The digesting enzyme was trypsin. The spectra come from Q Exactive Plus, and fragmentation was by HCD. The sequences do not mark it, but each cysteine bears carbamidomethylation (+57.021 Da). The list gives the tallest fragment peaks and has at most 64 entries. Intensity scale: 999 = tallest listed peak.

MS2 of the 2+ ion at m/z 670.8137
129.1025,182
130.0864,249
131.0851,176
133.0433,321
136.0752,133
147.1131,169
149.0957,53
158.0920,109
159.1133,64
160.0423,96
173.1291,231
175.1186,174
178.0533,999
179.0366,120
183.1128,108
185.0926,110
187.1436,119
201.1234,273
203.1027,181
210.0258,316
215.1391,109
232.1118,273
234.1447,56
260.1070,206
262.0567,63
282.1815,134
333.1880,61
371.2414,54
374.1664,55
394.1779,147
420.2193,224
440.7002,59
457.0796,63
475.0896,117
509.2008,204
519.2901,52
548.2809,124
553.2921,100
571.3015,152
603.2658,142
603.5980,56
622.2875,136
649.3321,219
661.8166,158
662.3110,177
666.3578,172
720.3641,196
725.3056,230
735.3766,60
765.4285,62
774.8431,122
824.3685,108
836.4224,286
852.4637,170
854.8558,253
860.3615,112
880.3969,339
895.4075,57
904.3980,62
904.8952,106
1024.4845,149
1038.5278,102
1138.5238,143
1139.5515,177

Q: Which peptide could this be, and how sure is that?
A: TTNGMTLLDCSK - 0.99

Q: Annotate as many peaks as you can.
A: 129.1025 y1-H2O | 130.0864 y1-NH3 | 133.0433 immonium C(cam) | 147.1131 y1 | 185.0926 b2-H2O | 203.1027 b2 | 234.1447 y2 | 374.1664 b4 | 394.1779 y3 | 509.2008 y4 | 622.2875 y5 | 661.8166 precursor-H2O++ | 662.3110 precursor-NH3++ | 735.3766 y6 | 836.4224 y7 | 1024.4845 y9 | 1138.5238 y10